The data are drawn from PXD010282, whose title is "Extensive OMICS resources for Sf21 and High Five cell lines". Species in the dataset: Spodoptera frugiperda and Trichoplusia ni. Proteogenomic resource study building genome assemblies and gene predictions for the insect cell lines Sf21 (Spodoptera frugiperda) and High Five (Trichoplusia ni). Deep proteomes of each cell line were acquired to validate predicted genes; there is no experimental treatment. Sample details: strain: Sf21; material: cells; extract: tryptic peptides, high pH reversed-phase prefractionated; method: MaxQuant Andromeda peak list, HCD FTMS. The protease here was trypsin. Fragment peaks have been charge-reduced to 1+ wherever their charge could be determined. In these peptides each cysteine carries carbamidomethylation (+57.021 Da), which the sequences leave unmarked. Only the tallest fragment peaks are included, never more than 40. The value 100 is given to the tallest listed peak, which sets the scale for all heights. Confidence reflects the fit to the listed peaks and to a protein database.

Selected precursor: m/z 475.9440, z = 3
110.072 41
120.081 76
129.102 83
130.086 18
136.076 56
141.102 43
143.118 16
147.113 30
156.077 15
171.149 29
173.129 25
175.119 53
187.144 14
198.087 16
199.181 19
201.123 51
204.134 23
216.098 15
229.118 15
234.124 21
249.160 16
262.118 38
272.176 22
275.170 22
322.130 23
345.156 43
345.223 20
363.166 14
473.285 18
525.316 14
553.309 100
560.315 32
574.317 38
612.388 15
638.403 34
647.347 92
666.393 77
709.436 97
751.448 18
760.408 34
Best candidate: RPGLELLSSQGLR
Match confidence: 99%
Mods: none; Molecular formula: C61H108N20O19; Monoisotopic mass: 1424.8100 Da; Mass error: +0.1 ppm; Cleavages seen: 7 of 12; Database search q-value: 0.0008; Source protein: Putative exosome complex component RRP41 (LOC118279205, A0A2H1VYM7); Taxon: Spodoptera frugiperda; Order taken from the database: R1-E5, G11-L12
Marked peaks:
110.072 41 ?
120.081 76 ?
129.102 83 ?
130.086 18 ?
136.076 56 ?
141.102 43 ?
143.118 16 ?
147.113 30 ?
156.077 15 ?
171.149 29 ?
173.129 25 ?
175.119 53 y1
187.144 14 ?
198.087 16 ?
199.181 19 ?
201.123 51 ?
204.134 23 ?
216.098 15 ?
229.118 15 ?
234.124 21 ?
249.160 16 ?
262.118 38 ?
272.176 22 ?
275.170 22 ?
322.130 23 ?
345.156 43 ?
345.223 20 y3
363.166 14 ?
473.285 18 y4
525.316 14 a5
553.309 100 b5
560.315 32 y5
574.317 38 ?
612.388 15 ?
638.403 34 a6
647.347 92 y6
666.393 77 b6
709.436 97 ?
751.448 18 ?
760.408 34 ?